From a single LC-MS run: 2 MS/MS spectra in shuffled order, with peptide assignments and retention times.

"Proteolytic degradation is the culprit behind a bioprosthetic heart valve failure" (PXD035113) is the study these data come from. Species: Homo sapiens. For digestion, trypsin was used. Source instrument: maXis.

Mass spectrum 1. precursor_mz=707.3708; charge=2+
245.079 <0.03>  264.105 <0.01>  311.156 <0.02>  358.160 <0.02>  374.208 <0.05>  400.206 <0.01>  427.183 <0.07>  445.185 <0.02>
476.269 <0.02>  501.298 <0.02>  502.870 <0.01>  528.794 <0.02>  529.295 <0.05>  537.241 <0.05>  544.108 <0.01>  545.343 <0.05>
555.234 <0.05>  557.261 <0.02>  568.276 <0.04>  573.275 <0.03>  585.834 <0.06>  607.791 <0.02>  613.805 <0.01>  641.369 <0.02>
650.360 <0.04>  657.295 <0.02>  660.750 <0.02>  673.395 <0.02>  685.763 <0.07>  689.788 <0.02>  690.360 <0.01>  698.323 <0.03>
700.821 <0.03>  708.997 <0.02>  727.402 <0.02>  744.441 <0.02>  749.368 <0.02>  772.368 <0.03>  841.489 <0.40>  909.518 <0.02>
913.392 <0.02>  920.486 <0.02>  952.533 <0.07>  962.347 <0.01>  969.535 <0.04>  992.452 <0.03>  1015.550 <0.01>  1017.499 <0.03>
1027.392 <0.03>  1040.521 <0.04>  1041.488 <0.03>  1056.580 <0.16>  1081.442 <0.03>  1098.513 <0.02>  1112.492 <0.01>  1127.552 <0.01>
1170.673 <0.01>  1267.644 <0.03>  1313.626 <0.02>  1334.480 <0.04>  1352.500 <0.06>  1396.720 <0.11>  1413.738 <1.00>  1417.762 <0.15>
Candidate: DEISQPAQELKR, probability 0.99
Peak annotations:
245.079 b2
358.160 b3
427.183 b4-H2O
445.185 b4
476.269 y8-H2O^2
528.794 y9^2
545.343 y4
555.234 b5-H2O
673.395 y5
727.402 y6-NH3
744.441 y6
841.489 y7
952.533 y8-NH3
969.535 y8
1056.580 y9
1413.738 precursor
tR = 18.2 min

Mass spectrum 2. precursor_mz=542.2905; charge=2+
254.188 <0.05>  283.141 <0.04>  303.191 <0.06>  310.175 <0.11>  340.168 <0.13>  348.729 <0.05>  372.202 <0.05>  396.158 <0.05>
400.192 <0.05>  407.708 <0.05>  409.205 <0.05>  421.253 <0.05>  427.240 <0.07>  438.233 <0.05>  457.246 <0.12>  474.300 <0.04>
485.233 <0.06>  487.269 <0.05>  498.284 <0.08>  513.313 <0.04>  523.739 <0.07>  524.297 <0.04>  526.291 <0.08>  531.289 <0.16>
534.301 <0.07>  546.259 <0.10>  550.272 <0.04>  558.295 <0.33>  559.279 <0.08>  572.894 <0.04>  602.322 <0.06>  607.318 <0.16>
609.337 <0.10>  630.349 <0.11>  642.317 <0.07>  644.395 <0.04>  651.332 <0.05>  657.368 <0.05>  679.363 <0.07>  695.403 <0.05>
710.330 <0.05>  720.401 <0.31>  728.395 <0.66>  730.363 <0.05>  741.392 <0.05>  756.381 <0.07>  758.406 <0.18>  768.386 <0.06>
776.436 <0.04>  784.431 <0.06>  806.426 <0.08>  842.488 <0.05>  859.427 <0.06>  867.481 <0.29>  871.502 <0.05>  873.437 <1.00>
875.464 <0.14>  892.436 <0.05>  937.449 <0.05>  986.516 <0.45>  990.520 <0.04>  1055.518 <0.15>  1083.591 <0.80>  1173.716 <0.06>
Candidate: PLDTVTFYK, probability 0.99
Peak annotations:
310.175 y2
409.205 b4-H2O
457.246 y3
526.291 b5
558.295 y4
657.368 y5
741.392 y6-NH3
756.381 b7-H2O
758.406 y6
873.437 y7
937.449 b8
986.516 y8
tR = 31.2 min